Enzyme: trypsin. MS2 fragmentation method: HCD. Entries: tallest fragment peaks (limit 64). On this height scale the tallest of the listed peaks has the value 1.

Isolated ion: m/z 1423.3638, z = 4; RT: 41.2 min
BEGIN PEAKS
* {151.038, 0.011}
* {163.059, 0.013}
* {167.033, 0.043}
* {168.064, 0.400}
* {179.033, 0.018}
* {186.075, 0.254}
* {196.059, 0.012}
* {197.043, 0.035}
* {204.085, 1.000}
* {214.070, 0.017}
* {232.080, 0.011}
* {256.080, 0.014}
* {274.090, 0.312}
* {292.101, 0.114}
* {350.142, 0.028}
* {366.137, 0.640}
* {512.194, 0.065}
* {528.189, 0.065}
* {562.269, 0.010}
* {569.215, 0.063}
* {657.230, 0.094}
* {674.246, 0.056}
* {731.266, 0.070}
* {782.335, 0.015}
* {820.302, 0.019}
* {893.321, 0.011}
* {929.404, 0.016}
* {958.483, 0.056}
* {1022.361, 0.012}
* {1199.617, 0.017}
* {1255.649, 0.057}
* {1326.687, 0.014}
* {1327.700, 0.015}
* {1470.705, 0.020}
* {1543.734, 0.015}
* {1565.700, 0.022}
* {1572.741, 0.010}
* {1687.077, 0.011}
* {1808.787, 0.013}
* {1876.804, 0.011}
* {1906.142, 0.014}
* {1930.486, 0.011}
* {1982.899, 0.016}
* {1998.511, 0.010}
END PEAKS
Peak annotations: 562.269 y5, 958.483 y8 +PIW, 1255.649 y11 +PSI, 1326.687 y12 +A, 782.335 b7, 929.404 b8 +F, 168.064 HexNAc-2H2O, 186.075 HexNAc-H2O, 204.085 HexNAc, 274.090 NeuAc-H2O, 292.101 NeuAc, 366.137 HexHexNAc, 512.194 HexHexNAcFuc, 528.189 Hex2HexNAc, 657.230 HexHexNAcNeuAc, 1470.705 Y1++, 1543.734 Y1+Fuc++, 1327.700 y12 isotope
Top hit: NPNNDQVFPN[Glycan:HexNAc6Hex8Fuc1NeuAc1]GTLAPSIPIWGGSWR at M+1
Probability correct: 90%
Mods: an N-glycan of composition HexNAc6Hex8Fuc1NeuAc1 on N10
Explained intensity: 85%
Cleavages seen: 6 of 24
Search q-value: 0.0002
Residues the ladder does not order: N1-V7, P9-L13, P15-I17, P18-W20, G21-R25